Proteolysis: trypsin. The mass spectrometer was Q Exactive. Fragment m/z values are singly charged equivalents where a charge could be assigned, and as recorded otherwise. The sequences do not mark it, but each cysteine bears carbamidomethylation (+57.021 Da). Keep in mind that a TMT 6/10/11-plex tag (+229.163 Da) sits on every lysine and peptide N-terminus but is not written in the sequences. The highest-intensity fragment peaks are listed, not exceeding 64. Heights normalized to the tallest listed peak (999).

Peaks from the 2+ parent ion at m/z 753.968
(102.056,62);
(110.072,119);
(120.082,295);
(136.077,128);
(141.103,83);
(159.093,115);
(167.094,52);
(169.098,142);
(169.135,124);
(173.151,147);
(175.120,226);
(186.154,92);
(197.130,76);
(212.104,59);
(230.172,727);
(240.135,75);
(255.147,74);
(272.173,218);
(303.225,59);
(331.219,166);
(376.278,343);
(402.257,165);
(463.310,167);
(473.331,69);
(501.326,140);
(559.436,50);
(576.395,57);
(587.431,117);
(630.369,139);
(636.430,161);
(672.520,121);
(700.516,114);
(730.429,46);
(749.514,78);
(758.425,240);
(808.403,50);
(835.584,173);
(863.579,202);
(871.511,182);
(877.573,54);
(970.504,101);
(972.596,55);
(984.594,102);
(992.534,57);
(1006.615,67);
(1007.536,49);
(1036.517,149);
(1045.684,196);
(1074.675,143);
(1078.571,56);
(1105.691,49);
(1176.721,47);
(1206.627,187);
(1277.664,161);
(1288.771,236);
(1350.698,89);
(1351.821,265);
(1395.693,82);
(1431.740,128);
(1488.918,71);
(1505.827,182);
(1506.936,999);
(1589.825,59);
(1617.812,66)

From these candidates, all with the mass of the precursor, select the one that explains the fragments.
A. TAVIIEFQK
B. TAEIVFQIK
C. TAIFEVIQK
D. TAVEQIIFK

D
Ion types: b and y; matched: 7 for A, 5 for B, 5 for C and 14 for D.

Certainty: secure, 99%
Peak assignments: 102.056 = immonium E, 120.082 = immonium F, 230.172 = tag ion, 303.225 = a(1), 331.219 = b(1), 376.278 = y(1), 402.257 = b(2), 473.331 = a(3), 501.326 = b(3), 630.369 = b(4), 636.430 = y(3), 730.429 = a(5), 749.514 = y(4), 758.425 = b(5), 871.511 = b(6), 877.573 = y(5), 984.594 = b(7), 1006.615 = y(6), 1105.691 = y(7), 1176.721 = y(8), 1506.936 = precursor